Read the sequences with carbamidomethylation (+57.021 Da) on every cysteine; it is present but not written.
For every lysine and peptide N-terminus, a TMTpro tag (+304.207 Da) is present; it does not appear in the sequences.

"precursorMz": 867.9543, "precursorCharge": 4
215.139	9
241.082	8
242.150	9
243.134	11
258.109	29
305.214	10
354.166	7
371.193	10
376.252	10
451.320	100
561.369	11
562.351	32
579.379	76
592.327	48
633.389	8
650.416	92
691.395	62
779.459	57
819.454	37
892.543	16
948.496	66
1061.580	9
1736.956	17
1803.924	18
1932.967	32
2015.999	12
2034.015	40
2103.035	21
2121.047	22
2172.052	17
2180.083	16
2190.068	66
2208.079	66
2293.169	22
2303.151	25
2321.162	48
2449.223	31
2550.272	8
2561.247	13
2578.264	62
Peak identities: 451.320 [y1], 579.379 [y2], 650.416 [y3], 779.459 [y4], 892.543 [y5], 376.252 [b1], 592.327 [b3], 691.395 [b4], 819.454 [b5], 948.496 [b6], 1061.580 [b7], 561.369 [y2-H2O], 562.351 [y2-NH3], 633.389 [y3-NH3], 2015.999 [b15-NH3], 2103.035 [b16-NH3], 2190.068 [b17-NH3], 2303.151 [b18-NH3], 215.139 [int EL-CO], 242.150 [int LQ], 243.134 [int EL], 258.109 [int QE], 371.193 [int QEL], 305.214 [cleaved tag]
Assignment: ASEVQELQNDLDRETSSLQELEAQK
P(correct): 0.90
Chemical formula: C133[13C]14H244N36[15N]4O55
Precursor error: +0.1 ppm
Cleavages seen: 11 of 24
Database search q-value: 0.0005
Protein match: Epidermal growth factor receptor substrate 15-like 1 (Eps15l1, A0A8I6A726)
Protein positions: 418-442
Precursor neutral mass: 3467.788 Da
Order not fixed by the main ion series: S2-E3, Q8-E20

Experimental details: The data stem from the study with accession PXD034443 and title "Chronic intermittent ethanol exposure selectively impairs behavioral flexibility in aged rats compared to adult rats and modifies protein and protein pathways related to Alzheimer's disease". Species of origin: Rattus norvegicus. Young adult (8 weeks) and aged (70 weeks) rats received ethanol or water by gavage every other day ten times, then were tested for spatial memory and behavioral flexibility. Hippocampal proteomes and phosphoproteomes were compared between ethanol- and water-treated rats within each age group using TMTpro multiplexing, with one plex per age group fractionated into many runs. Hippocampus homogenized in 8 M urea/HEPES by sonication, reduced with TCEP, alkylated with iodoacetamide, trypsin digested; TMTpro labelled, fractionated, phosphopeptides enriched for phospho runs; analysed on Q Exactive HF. Sample conditions: material: hippocampus; time: young adult (8 weeks old at start); tmt mix: ethanol gavage and water gavage rats; fraction: 11. Protein digestion was performed with trypsin. The mass spectrometer was Q Exactive HF.